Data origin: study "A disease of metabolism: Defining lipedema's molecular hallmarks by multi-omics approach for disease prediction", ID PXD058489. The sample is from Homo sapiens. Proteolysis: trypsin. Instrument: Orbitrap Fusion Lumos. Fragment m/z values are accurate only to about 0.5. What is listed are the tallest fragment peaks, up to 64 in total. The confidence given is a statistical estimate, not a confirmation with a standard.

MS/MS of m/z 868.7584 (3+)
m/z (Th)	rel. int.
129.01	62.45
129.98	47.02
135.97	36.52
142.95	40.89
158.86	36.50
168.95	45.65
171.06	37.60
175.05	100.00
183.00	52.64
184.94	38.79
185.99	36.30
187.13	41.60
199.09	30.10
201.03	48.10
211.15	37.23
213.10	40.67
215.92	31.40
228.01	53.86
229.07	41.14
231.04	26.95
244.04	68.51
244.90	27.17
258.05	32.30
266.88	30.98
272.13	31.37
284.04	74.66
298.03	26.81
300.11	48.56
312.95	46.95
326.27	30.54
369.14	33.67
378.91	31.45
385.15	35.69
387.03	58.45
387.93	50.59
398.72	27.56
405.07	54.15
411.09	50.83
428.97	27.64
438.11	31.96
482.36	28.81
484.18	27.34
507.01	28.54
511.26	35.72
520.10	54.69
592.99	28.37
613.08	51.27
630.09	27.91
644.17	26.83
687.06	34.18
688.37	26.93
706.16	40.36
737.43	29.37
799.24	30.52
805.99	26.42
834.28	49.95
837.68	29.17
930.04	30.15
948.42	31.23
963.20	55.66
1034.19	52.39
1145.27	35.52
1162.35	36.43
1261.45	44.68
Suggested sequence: STINESDIAILGEVQAEKADDTER (prob. 90%)
Mods: none
Theoretical neutral mass: 2603.2562 Da
Explained intensity: 23%
Backbone bonds with an ion: 10 of 23
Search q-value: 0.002
Source protein: ABC-type organic anion transporter ABCA8 (ABCA8, O94911)
Residues: 794-817
Fragment annotation: 175.05: y1, 284.04: b3-H2O, 405.07: y3, 482.36: y8++, 520.10: y4, 706.16: y6, 805.99: y22+++, 834.28: y7, 837.68: y15++, 963.20: y8, 1162.35: y10, 1261.45: y11